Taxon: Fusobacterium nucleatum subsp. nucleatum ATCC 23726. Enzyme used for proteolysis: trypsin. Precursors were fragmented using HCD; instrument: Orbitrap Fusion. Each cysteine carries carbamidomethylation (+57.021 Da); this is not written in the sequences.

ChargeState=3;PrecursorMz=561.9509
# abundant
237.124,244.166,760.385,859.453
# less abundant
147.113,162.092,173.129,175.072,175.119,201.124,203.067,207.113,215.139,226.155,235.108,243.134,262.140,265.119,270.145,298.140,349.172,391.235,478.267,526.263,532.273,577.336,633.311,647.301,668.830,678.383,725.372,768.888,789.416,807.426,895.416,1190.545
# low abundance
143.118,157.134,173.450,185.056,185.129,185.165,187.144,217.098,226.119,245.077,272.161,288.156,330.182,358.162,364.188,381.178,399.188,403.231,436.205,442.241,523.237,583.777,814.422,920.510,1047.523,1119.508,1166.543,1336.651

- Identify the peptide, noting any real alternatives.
  FSIAVDRPFQSSSDK, 99%

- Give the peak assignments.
  y1 = 147.113 | a2 = 207.113 | b2-H2O = 217.098 | b2 = 235.108 | y2 = 262.140 | internal-SIA = 272.161 | b3-H2O = 330.182 | y3 = 349.172 | y4 = 436.205 | internal-AVDR = 442.241 | y5 = 523.237 | y9^2 = 526.263 | y10^2 = 583.777 | y11^2 = 633.311 | y12^2 = 668.830 | y13^2 = 725.372 | y14^2 = 768.888 | y8 = 895.416 | y10 = 1166.543 | y12 = 1336.651

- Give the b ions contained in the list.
  b2.

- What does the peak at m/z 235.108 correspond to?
  m/z 235.108 = b2; the first 2 residues (FS), charge 1+.

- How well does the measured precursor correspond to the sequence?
  With a calculated m/z of 561.9494, the error comes to +2.7 ppm.